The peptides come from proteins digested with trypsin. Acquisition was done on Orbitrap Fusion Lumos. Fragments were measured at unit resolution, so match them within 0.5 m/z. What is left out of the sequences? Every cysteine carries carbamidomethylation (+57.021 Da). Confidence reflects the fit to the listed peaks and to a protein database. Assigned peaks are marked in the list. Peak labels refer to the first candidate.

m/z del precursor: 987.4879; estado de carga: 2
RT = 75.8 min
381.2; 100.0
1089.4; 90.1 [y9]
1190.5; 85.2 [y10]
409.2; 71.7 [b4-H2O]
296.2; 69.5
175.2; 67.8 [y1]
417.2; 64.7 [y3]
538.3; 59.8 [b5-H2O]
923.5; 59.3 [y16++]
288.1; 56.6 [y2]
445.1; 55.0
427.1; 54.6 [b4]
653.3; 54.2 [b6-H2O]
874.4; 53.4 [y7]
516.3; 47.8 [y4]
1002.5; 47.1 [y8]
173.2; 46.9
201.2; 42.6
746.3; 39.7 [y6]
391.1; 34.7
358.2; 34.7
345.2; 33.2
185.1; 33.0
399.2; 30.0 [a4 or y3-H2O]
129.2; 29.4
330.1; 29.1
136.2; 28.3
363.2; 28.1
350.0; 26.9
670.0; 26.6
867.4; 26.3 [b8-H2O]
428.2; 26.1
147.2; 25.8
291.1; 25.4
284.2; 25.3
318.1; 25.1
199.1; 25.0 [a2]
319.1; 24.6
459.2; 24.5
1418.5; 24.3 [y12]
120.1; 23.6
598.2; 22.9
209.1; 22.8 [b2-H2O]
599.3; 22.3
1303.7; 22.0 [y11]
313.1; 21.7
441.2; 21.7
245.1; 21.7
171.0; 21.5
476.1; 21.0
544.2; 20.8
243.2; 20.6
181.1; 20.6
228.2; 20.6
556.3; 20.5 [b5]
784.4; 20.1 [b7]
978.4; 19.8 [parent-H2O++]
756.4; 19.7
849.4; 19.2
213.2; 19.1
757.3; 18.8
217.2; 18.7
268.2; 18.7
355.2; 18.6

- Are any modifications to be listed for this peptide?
  Negative.

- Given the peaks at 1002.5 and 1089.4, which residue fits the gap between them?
  Between the peaks lies a gap of 86.9, matching serine (S), for which the residue mass is 87.0.

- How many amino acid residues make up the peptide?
  17 residues in total.

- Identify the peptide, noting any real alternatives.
  EPSLEDLTSQQTEVELR
ID confidence: very high, 99%

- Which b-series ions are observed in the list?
  b4, b5 and b7.